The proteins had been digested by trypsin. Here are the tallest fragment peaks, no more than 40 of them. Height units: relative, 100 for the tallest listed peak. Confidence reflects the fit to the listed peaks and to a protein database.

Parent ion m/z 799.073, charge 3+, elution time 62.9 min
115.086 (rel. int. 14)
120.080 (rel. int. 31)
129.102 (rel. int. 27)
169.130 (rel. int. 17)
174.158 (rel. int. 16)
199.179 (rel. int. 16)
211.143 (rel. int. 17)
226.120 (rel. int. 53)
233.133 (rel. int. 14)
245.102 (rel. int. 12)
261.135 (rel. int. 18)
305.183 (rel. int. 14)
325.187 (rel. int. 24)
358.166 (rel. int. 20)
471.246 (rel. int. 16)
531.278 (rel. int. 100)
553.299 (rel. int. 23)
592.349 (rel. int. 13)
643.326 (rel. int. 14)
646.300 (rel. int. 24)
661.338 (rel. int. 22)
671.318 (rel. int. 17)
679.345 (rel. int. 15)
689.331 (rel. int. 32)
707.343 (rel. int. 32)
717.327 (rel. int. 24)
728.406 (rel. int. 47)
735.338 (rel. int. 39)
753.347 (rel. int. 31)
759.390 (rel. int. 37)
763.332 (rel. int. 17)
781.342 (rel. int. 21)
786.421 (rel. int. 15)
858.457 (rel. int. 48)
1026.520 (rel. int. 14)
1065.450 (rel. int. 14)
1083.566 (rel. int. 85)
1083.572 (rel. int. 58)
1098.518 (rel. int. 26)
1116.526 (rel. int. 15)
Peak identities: y1-H2O (129.102), a2 (199.179), y3 (305.183), VPQ internal (325.187), b4 (471.246), y5 (531.278), PQVLD internal (553.299), y6 (646.300), y7 (759.390), y8 (858.457), y10 (1083.566), b10-H2O (1098.518), b10 (1116.526)
Proposed peptide: LLDELMASQDPVPQVLDPESAK
Certainty: 90%
Modifications: none
Calculated monoisotopic mass: 2394.1988 Da
Cleavages seen: 8 of 21
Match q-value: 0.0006
Measured neutral mass: 2394.197 Da
Stretches of unproven order: L1-E4, L5-D10, P11-V12, P13-Q14, P18-E19, S20-K22